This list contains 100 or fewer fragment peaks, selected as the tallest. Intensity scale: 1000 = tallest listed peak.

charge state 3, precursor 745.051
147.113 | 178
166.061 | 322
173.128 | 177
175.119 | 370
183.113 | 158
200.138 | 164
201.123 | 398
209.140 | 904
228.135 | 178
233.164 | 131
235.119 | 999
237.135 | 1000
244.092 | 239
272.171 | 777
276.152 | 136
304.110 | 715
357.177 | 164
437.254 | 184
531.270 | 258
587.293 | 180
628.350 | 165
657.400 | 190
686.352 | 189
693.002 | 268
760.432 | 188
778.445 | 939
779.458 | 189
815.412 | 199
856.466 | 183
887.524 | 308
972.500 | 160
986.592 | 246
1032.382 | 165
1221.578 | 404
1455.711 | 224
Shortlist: {"HVTVLLDPHSYDAVVWEPR": "confident"}
Mods: none
Elemental formula: C103H153N27O29
Calculated monoisotopic mass: 2232.1328 Da
Protein: Prostacyclin synthase (PTGIS, Q29626)
Residues: 73-91
Taxon: Bos taurus
Stretches of unproven order: H1-V2, T3-V4, L5-D7, P8-H9, S10-D12, A13-V14, W16-E17
Assignments: int VT-CO = 173.13, y_1 = 175.12, int VT-H2O = 183.11, int VT = 201.12, a_2 = 209.14, int PH = 235.12, b_2 = 237.14, y_2 = 272.17, b_4 = 437.25, y_4 = 587.29, y_5 = 686.35, b_7-H2O = 760.43, b_7 = 778.45, y_7 = 856.47, y_10 = 1221.58, y_12 = 1455.71

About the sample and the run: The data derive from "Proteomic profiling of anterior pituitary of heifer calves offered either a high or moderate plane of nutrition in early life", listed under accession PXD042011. The analysed material came from Bos taurus. Recorded for this sample: material: anterior pituitary; time: 21 weeks of age. Digestion of the proteins employed trypsin. Spectra were acquired by HCD fragmentation; the instrument was Q Exactive HF.